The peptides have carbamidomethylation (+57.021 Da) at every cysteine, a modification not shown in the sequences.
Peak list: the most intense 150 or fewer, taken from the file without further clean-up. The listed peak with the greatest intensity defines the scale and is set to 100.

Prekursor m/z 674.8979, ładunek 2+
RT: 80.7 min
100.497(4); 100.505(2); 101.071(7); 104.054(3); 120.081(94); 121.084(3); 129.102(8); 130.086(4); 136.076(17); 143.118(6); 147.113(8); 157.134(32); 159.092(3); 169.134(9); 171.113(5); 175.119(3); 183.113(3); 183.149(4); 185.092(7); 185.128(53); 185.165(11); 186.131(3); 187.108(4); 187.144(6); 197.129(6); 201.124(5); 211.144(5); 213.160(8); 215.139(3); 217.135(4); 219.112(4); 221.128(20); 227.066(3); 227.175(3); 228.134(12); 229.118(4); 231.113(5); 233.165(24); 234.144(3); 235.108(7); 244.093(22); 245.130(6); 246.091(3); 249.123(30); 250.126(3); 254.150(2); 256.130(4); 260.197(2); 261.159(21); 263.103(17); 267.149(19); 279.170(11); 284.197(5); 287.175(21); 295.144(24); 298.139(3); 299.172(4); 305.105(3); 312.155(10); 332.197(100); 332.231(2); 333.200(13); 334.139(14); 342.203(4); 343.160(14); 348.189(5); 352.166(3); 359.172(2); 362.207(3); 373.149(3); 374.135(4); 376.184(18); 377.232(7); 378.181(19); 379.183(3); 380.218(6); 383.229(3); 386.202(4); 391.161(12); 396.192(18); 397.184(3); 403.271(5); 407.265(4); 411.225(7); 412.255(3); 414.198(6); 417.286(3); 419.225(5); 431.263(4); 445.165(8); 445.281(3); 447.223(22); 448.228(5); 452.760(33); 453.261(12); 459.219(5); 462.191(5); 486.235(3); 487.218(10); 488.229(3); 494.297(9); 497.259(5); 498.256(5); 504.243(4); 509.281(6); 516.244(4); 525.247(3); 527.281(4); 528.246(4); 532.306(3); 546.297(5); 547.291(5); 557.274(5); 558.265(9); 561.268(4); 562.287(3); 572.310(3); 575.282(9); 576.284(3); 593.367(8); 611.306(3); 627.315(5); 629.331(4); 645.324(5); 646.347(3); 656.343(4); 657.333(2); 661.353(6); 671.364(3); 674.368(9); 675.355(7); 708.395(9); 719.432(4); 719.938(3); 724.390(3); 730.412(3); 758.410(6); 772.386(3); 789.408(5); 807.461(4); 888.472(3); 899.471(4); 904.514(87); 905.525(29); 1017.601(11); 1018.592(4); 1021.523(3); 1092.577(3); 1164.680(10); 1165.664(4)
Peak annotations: 147.113 y1 +K; 260.197 y2 +L; 407.265 y3 +F; 494.297 y4 +S; 593.367 y5 +V; 708.395 y6 +D; 807.461 y7 +V; 904.514 y8 +P; 452.760 y8²⁺; 1017.601 y9 +L; 185.128 b2 +AL; 332.197 b3 +F; 445.281 b4 +L; 129.102 y1-H2O; 130.086 y1-NH3; 157.134 a2; 417.286 a4; 312.155 int PVD; 348.189 int SFL; 411.225 int PVDV; 498.256 int PVDVS; 645.324 int PVDVSF; 120.081 F immonium; 121.084 F immonium M+1; 186.131 b2 M+1; 333.200 b3 M+1; 453.261 y8²⁺ M+1; 905.525 y8 M+1
Putative peptide: ALFLPVDVSFLK
Confidence: near certain, 99%
Elemental formula: C67H105N13O16
Calculated monoisotopic mass: 1347.7802 Da
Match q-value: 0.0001
Protein: Aladin seven-bladed propeller domain-containing protein (PSYICH_LOCUS5389, A0A9P0CSY2)
Position in protein: 66-77
Taxon: Psylliodes chrysocephalus
Precursor neutral mass: 1347.781 Da
Residues the ladder does not order: A1-L2

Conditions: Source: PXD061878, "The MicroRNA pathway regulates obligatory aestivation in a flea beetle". The sample under study is from Psylliodes chrysocephalus. Conditions of this sample: material: whole body, adult females (pool of 4). The digestion used trypsin. Instrument and fragmentation method: Q Exactive, HCD.